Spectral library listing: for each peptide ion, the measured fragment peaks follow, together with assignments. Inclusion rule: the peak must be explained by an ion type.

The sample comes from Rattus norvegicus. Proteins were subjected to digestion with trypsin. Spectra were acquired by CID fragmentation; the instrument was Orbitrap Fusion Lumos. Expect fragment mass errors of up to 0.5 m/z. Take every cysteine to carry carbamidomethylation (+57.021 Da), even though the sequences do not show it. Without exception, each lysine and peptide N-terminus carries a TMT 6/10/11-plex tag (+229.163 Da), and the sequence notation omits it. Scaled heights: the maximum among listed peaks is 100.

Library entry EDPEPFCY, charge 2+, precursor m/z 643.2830
342.10 19 (y2)
474.25 6 (b2)
586.25 75 (y4)
587.10 9 (y4+i)
634.24 25 (p-H2O²⁺)
672.36 5 (a4)
700.34 100 (b4)
812.41 4 (y6)
926.40 5 (b6-H2O)
944.45 36 (b6)
1104.54 9 (b7)
Match probability: 0.95

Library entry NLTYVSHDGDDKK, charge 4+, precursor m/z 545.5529
367.30 29 (y2²⁺)
376.27 6 (y1)
425.00 100 (y7³⁺ or y3²⁺)
454.10 54 (b6²⁺ or y8³⁺)
482.25 5 (y4²⁺)
487.01 13 (y9³⁺)
510.96 86 (y5²⁺)
513.72 10 (b7-H2O²⁺)
522.99 11 (b7²⁺)
558.28 13 (b3)
568.35 90 (y6²⁺)
575.26 17 (y11³⁺)
580.40 32 (b8²⁺)
608.89 4 (b9²⁺)
636.77 33 (y7²⁺)
666.42 15 (b10²⁺)
680.54 78 (y8²⁺)
703.39 7 (b4-H2O)
721.33 41 (b4)
722.33 14 (b4+i)
723.85 12 (b11²⁺)
729.80 8 (y9²⁺)
733.46 4 (y2)
820.41 23 (b5)
821.46 10 (b5+i)
889.48 7 (b6-H2O)
907.48 26 (b6)
908.54 10 (b6+i)
Match probability: 0.99

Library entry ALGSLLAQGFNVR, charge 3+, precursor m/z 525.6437
360.74 7 (y6²⁺)
388.09 12 (y3)
392.82 55 (b6²⁺)
396.26 13 (y7²⁺ or b2-H2O)
428.34 100 (b7²⁺)
492.53 11 (b8²⁺)
519.59 49 (p-H2O³⁺)
535.20 20 (y4)
592.31 50 (y5)
593.30 9 (y5+i)
594.38 12 (b10²⁺)
651.38 9 (b11²⁺)
671.34 27 (b5)
672.37 12 (b5+i)
700.67 31 (b12²⁺)
720.32 34 (y6)
721.30 7 (y6+i)
784.42 20 (b6)
791.35 16 (y7)
855.49 8 (b7)
Match probability: 0.99

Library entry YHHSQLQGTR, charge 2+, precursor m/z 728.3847
393.31 14 (b1)
530.26 44 (b2)
532.27 17 (y9²⁺)
667.34 28 (b3)
719.35 100 (p-H2O²⁺)
789.44 48 (y7)
882.34 21 (b5)
926.39 81 (y8)
1063.67 78 (y9)
Match probability: 0.95